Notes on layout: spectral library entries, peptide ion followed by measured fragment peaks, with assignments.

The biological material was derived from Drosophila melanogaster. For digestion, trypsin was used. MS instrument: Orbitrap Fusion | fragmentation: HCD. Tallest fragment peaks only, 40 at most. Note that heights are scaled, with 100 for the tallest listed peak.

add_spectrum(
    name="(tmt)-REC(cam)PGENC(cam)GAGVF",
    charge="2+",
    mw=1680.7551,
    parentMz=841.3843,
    peakList=[
    (645.281,100,"b9²⁺"),
    (709.310,90,"b11²⁺"),
    (602.773,53),
    (616.771,49,"b8²⁺"),
    (666.803,49),
    (680.799,41,"b10²⁺"),
    (479.734,32,"b6²⁺"),
    (230.169,31,"whole tag"),
    (227.961,27),
    (599.777,26),
    (166.086,23,"y1"),
    (1417.619,23,"b11"),
    (658.318,23,"b3-NH3"),
    (120.081,21,"immonium F"),
    (744.848,20),
    (631.285,20),
    (695.314,19),
    (571.267,19),
    (1389.618,18,"a11"),
    (1332.594,18),
    (240.134,16),
    (1072.509,16,"b7"),
    (1289.552,14,"b9"),
    (675.344,13,"b3"),
    (958.465,12,"b6"),
    (265.154,11,"y2"),
    (941.436,11,"b6-NH3"),
    (732.465,10),
    (488.248,10),
    (591.263,9),
    (647.351,9,"a3"),
    (672.286,9,"b10-NH3²⁺"),
    (812.392,9,"b5-NH3"),
    (1526.651,8),
    (636.770,8,"b9-NH3²⁺"),
    (636.281,8,"b9-H2O²⁺"),
    (622.771,8),
    (687.316,8),
    (1055.475,8,"b7-NH3"),
    (490.319,8)
]
)
Estimated probability: 99%

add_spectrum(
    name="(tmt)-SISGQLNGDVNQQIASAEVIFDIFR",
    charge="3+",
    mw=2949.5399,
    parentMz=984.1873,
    peakList=[
    (1625.891,100),
    (230.170,81,"whole tag"),
    (702.397,58,"b5"),
    (343.254,49),
    (1101.572,47,"b9"),
    (315.259,42),
    (1267.665,40,"y11"),
    (813.450,40),
    (435.271,39,"y3"),
    (674.402,38,"a5"),
    (227.961,29),
    (815.481,25,"b6"),
    (175.119,25,"y1"),
    (1196.629,24,"y10"),
    (1528.839,20),
    (517.317,18,"b3"),
    (120.081,17,"immonium F"),
    (1381.754,16,"y12 M+1"),
    (1231.670,16),
    (243.109,16,"int(NQ)"),
    (690.372,15),
    (929.526,15,"b7"),
    (1431.785,14),
    (810.452,12,"y6"),
    (574.339,12,"b4"),
    (1380.754,12,"y12"),
    (430.286,11,"b2"),
    (257.125,11,"int(QQ)"),
    (918.469,11),
    (721.877,10),
    (1038.560,10,"y8"),
    (136.076,10),
    (1810.009,10),
    (473.331,10),
    (952.497,9),
    (697.367,9,"y5"),
    (909.519,9,"y7"),
    (1031.555,9),
    (591.368,9),
    (371.167,9,"int(NQQ)")
]
)
Estimated probability: 98%

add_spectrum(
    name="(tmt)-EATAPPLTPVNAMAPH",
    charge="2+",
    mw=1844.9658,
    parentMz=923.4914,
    peakList=[
    (156.077,100,"y1"),
    (253.129,73,"y2"),
    (602.334,65,"b4"),
    (235.119,42,"y2-H2O"),
    (230.169,35,"whole tag"),
    (531.296,33,"b3"),
    (359.212,28,"b1"),
    (110.071,26,"immonium H"),
    (227.955,24),
    (1011.576,23),
    (376.276,20),
    (227.966,19),
    (350.197,18),
    (1389.695,14),
    (1010.573,14,"b8"),
    (331.218,14,"a1"),
    (409.245,13,"int(PPLT)"),
    (175.119,13),
    (382.208,12,"int(PVNA)"),
    (951.496,12),
    (430.251,11,"b2"),
    (848.432,11),
    (574.337,11,"a4"),
    (880.461,11),
    (910.529,10),
    (311.171,9,"int(PVN)"),
    (791.404,9),
    (476.253,9),
    (584.323,9,"b4-H2O"),
    (324.166,8,"y3"),
    (473.255,8),
    (705.436,8),
    (1259.336,8),
    (1556.865,8),
    (1050.562,8),
    (503.303,8,"a3"),
    (1065.162,7),
    (458.281,7),
    (909.524,7,"b7"),
    (1356.821,7)
]
)
Estimated probability: 99%

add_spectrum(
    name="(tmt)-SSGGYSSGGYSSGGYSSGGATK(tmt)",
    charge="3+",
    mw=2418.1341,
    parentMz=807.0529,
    peakList=[
    (136.075,100,"immonium Y"),
    (662.402,42,"y5"),
    (167.092,41),
    (969.446,39,"b9"),
    (230.169,39,"whole tag"),
    (376.275,33,"y1"),
    (227.958,30),
    (681.339,30,"b5"),
    (477.323,29,"y2"),
    (749.435,26,"y6"),
    (836.466,21,"y7"),
    (768.371,18,"b6"),
    (1104.514,17),
    (138.055,17),
    (605.381,17,"y4"),
    (518.278,15,"b4"),
    (912.421,12,"b8"),
    (157.060,12),
    (447.709,11),
    (147.076,10),
    (248.180,10),
    (855.402,10,"b7"),
    (1095.721,10),
    (438.706,9),
    (2239.672,9),
    (1986.793,9),
    (1555.391,8),
    (970.371,8),
    (1866.290,8),
    (183.073,8),
    (289.115,8,"int(SSGG)"),
    (819.449,8),
    (519.886,8),
    (775.148,8),
    (158.700,8),
    (419.802,8),
    (1598.708,8),
    (207.131,8),
    (856.305,8),
    (204.373,8)
]
)
Estimated probability: 99%

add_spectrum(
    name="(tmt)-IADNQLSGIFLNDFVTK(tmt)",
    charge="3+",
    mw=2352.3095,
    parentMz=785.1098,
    peakList=[
    (477.323,100,"y2"),
    (120.081,91,"immonium F"),
    (771.418,78,"b5"),
    (686.319,75),
    (1028.557,66,"b8"),
    (376.275,59,"y1"),
    (230.170,50,"whole tag"),
    (814.450,47),
    (227.961,42),
    (460.224,40),
    (576.391,38,"y3"),
    (529.318,33,"b3"),
    (545.276,31),
    (723.461,30,"y4"),
    (658.362,27),
    (953.532,25,"b7-H2O"),
    (322.184,25),
    (386.213,25),
    (643.361,24,"b4"),
    (884.499,23,"b6"),
    (330.697,22),
    (233.164,20),
    (1010.537,19,"b8-H2O"),
    (679.352,18),
    (838.487,18,"y5"),
    (343.254,18,"b1"),
    (658.322,17),
    (1141.641,16,"b9"),
    (230.077,16,"int(DN)"),
    (1080.549,16),
    (1008.513,15),
    (143.118,15),
    (757.389,14),
    (895.428,14),
    (952.530,13,"y6"),
    (971.536,13,"b7"),
    (175.119,12),
    (794.377,12),
    (201.087,12),
    (946.491,12)
]
)
Estimated probability: 99%